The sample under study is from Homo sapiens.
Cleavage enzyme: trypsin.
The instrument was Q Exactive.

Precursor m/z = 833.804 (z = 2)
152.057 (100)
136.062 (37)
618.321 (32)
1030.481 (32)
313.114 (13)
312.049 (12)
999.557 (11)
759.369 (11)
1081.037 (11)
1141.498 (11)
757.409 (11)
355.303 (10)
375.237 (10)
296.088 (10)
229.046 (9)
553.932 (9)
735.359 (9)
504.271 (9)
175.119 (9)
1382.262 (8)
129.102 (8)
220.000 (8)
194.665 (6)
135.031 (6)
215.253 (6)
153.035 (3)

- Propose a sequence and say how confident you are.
  1. S(ph)QDQDS(ph)EVNELSR - 99%

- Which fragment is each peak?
  175.119 (y1); 375.237 (y3); 504.271 (y4); 618.321 (y5); 1030.481 (y9-H3PO4); 313.114 (b3-H3PO4)